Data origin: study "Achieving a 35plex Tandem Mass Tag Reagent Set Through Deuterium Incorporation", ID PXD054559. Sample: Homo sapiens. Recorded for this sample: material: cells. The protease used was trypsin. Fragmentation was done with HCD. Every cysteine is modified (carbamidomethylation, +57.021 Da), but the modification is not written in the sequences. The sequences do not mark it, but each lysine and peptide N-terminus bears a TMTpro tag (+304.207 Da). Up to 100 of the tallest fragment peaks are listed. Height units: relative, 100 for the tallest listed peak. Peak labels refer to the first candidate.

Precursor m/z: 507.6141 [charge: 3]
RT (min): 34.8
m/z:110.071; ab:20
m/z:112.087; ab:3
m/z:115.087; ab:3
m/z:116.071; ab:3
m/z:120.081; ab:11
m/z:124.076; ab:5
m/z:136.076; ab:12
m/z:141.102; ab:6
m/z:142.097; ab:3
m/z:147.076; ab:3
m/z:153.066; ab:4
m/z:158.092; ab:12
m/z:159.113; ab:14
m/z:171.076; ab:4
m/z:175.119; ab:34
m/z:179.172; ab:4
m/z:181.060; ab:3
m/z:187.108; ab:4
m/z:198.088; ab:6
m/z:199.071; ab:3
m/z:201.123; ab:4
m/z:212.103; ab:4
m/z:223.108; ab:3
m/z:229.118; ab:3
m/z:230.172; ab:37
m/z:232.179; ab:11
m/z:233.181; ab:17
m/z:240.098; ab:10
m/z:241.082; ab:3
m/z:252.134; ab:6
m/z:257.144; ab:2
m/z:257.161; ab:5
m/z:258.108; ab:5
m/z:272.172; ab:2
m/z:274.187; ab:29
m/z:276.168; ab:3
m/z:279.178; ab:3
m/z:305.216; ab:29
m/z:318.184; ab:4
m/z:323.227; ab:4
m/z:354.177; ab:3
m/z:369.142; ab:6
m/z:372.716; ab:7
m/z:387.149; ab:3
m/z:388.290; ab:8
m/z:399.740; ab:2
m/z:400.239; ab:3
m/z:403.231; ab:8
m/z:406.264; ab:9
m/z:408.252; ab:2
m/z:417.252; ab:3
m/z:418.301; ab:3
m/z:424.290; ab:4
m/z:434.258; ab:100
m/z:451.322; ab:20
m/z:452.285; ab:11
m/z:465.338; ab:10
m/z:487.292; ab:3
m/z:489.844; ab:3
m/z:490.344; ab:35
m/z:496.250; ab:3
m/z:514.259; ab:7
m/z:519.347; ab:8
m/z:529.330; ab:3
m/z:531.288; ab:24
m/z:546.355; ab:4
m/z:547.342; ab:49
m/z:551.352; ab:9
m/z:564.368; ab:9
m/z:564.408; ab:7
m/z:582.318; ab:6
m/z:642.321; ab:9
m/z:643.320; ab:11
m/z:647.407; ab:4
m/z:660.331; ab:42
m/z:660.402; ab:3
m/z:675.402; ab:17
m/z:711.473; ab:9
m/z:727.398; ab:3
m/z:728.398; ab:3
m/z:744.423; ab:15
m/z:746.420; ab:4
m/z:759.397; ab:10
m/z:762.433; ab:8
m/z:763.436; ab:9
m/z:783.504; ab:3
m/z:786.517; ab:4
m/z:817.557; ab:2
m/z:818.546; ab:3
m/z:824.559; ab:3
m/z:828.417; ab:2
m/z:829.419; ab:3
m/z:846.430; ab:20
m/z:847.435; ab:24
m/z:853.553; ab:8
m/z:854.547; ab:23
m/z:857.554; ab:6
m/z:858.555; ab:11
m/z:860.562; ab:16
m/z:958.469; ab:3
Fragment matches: y1 175.119, y2 274.187, y3 403.231, y4 531.288, y5 660.331, y6 759.397, y7 846.430, b1 434.258, b2 547.342, b3 675.402, b4 762.433, y1-NH3 158.092, y2-NH3 257.161, y4-NH3 514.259, y4-H2O^2 257.144, y5-H2O 642.321, y7-H2O 828.417, b2-H2O 529.330, b4-H2O 744.423, a1 406.264, a2 519.347, a3 647.407, int SV-CO 159.113, int SV 187.108, int VE-CO 201.123, int VE 229.118, int EQ-H2O 240.098, int EQ 258.108, int EQE-H2O 369.142, int EQE 387.149, R-NH3 immonium 112.087, tag ion 305.216
Likeliest peptide: ELQSVEQEVR (high, 99%)
PTMs: only the fixed ones
Taxon: Homo sapiens
Observed mass: 1519.820 Da
Stretches of unproven order: none